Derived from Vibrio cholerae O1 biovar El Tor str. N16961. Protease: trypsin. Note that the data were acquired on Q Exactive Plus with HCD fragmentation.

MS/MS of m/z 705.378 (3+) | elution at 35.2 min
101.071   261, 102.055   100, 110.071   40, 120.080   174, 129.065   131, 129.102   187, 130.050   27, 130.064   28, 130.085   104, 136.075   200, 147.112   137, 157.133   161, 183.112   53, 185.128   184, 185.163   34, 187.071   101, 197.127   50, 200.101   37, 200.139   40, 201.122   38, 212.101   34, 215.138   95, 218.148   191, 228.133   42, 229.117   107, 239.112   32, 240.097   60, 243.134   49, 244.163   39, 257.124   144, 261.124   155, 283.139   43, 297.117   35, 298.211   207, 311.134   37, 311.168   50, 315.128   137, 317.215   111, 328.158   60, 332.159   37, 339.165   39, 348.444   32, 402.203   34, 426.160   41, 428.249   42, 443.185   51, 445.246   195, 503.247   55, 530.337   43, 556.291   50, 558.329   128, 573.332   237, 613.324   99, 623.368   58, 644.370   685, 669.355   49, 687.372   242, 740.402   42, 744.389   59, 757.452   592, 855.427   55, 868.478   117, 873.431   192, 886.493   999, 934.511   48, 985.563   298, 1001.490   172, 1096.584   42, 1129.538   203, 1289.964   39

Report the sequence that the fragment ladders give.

The precursor's neutral mass is 2113.112 Da, given m/z 705.378 and charge 3+.

y-ion series, C-terminus onward, starting at 19.018 (water plus a proton):
y1 147.112: +128.094 = K
y2 218.148: +71.036 = A
y3 317.215: +99.067 = V
y5 573.332: +256.117 = a gap consistent with Q + Q
y6 644.370: +71.038 = A
y7 757.452: +113.082 = L/I
y8 886.493: +129.041 = E
y9 985.563: +99.070 = V
Intact peptide (MH+) less the final y ion: 1128.56 = a stretch that the mass alone does not identify

b series (read from the N-terminus; start 1.007, a proton):
b2 185.128: +184.121 = perhaps A + L/I (order unknown)
b3 298.211: +113.083 = L/I
b4 445.246: +147.035 = M(+15.99)
b5 558.329: +113.083 = L/I
b6 687.372: +129.043 = E
b7 744.389: +57.017 = G
b8 873.431: +129.042 = E
b9 1001.490: +128.059 = Q
b10 1129.538: +128.048 = Q

Partial sequence: (184.121 Da)LM[Oxidation]LEGEQQVELA(256.117 Da)VAK. Read L as L or I.

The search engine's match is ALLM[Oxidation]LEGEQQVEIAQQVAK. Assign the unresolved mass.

- AL: calculated 184.121, observed 184.121
- QQ: calculated 256.117, observed 256.117
The peptide's calculated mass is 2113.109 Da.

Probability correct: 0.99
Ion assignments:
imm Q 101.071
imm E 102.055
y1-H2O 129.102
y1-NH3 130.085
y1 147.112
a2 157.133
b2 185.128
internal-EG 187.071
internal-AQ 200.101
y2-H2O 200.139
y2-NH3 201.122
internal-LE-CO 215.138
y2 218.148
internal-QV 228.133
internal-VE 229.117
internal-LE 243.134
internal-QQ 257.124
internal-LM[Oxidation] 261.124
internal-GEQ-H2O 297.117
b3 298.211
internal-GEQ 315.128
y3 317.215
internal-AQQ 328.158
y4-NH3 428.249
internal-GEQQ 443.185
b4 445.246
internal-LM[Oxidation]LE 503.247
a5 530.337
b5 558.329
y5 573.332
b6-CH4SO 623.368
y6 644.370
b6-H2O 669.355
b6 687.372
b7 744.389
y7 757.452
b8-H2O 855.427
y8-H2O 868.478
b8 873.431
y8 886.493
y9 985.563
b9 1001.490
y10-NH3 1096.584
b10 1129.538